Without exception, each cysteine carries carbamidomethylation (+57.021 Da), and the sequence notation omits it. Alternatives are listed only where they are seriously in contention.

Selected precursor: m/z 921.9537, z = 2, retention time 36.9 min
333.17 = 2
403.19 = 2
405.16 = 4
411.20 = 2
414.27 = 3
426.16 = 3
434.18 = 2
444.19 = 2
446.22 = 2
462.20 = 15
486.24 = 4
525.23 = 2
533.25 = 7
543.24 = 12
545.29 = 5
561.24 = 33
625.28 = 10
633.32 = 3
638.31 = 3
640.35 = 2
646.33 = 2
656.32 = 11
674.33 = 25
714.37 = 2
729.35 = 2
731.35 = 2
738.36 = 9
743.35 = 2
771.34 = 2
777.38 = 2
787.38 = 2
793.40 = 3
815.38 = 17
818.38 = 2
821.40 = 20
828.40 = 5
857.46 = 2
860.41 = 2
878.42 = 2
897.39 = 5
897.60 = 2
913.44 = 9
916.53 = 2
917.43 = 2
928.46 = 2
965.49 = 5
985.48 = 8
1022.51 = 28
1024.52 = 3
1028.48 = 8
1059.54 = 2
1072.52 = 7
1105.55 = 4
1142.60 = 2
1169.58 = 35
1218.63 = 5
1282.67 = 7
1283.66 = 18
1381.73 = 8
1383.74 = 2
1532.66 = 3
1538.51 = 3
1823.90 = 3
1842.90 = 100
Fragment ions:
333.17	y3 +GEK
625.28	y5 +YE
738.36	y6 +L
965.49	y8 +NI
1022.51	y9 +G
1169.58	y10 +F
1282.67	y11 +I
405.16	b4
561.24	b6 +GV
674.33	b7 +I
821.40	b8 +F
878.42	b9 +G
1105.55	b11 +NI
1218.63	b12 +L
1381.73	b13 +Y
633.32	y11-NH3(2+)
543.24	b6-H2O
656.32	b7-H2O
860.41	b9-H2O
533.25	a6
646.33	a7
793.40	a8
913.44	p-NH3(2+)
1842.90	p
Call: STDTGVIFGNILYEGEK (near certain, 99%)
Modified residues: none | Formula: C82H127N19O29 | Monoisotopic mass: 1841.9047 Da | Precursor error: -6.4 ppm | Backbone bonds with an ion: 9 of 16 | Protein: Coatomer subunit beta (PDIGIT_LOCUS931, A0A9W4U2C7) | Taxon: Periconia digitata | Precursor neutral mass: 1841.893 Da | Cleavage: one end was not made by the enzyme | Order not shown by the fragments: S1-T4, G5-V6, N10-I11, G15-K17

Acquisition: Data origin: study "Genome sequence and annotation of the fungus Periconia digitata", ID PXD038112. This one is from Periconia digitata. Mycelium ground in liquid nitrogen, sequential Tris/NaCl/urea/guanidine extraction, reduction, alkylation, trypsin digestion, C18 cleanup; nanoUHPLC timsTOF Pro PASEF DDA, Aurora C18 column, 57 min gradient. The sample: strain: Y3 (CNCM I-4278); material: mycelium. The peptides come from proteins digested with trypsin. What were the spectra measured on? timsTOF Pro.